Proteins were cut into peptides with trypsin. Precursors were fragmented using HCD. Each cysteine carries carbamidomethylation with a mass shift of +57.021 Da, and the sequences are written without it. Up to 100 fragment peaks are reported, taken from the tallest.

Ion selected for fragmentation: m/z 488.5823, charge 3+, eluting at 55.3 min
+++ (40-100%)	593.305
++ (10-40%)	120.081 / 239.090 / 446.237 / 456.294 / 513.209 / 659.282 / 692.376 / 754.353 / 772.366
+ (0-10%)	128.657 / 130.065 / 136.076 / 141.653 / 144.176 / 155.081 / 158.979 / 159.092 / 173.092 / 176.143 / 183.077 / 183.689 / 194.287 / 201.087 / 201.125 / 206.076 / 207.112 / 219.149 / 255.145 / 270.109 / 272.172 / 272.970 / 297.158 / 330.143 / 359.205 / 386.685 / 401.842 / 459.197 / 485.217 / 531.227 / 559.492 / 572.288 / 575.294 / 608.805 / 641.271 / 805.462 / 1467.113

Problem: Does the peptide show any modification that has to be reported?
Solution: The answer is no.

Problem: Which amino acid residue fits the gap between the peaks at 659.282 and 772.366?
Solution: Gap of 113.084 observed, consistent with residue mass 113.084 for leucine or isoleucine (L/I).

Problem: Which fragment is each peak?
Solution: 272.17 y(2) +PR, 359.21 y(3) +S, 446.24 y(4) +S, 593.31 y(5) +F, 297.16 y(5)++, 692.38 y(6) +V, 805.46 y(7) +L, 201.09 b(2) +EA, 531.23 b(5) +SGW, 659.28 b(6) +Q, 772.37 b(7) +L, 255.15 y(2)-NH3, 575.29 y(5)-H2O, 183.08 b(2)-H2O, 270.11 b(3)-H2O, 513.21 b(5)-H2O, 641.27 b(6)-H2O, 754.35 b(7)-H2O, 173.09 a(2), 120.08 imm. F, 159.09 imm. W

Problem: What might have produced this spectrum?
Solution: EASGWQLVFSSPR
Probability correct: 0.99
Runners-up: none

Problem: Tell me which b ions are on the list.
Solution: b2, b5, b6 and b7.